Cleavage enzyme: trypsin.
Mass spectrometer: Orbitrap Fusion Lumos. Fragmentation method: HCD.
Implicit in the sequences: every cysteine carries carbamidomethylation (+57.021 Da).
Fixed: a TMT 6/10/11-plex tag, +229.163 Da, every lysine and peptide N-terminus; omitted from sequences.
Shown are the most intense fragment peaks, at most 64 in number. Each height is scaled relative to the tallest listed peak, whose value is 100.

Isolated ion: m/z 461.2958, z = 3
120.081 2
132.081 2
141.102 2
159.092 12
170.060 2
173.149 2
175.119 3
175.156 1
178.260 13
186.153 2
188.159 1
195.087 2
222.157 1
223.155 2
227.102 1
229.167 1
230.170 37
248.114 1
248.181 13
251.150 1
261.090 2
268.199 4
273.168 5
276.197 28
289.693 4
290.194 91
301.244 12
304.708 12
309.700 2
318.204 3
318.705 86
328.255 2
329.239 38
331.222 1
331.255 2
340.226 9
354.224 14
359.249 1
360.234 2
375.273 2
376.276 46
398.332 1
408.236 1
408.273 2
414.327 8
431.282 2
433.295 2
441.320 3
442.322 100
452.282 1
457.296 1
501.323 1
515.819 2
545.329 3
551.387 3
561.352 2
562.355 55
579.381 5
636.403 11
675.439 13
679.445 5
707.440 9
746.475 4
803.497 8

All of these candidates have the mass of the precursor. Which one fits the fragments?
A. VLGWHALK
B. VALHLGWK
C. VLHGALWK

Option C. Ion types: b and y; matched: 3 for A, 3 for B and 13 for C.

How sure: secure
Assignments:
y1: 376.276
y2: 562.355
y3: 675.439
y4: 746.475
y5: 803.497
b1: 329.239
b2: 442.322
b3: 579.381
b3++: 290.194
b4: 636.403
b4++: 318.705
b5: 707.440
b5++: 354.224
y1-NH3: 359.249
y2-NH3: 545.329
y2-NH3++: 273.168
b4-H2O++: 309.700
a1: 301.244
a2: 414.327
a3: 551.387
a5: 679.445
internal-HG: 195.087
internal-LH-CO: 223.155
internal-LH: 251.150
immonium W: 159.092
cleaved tag: 230.170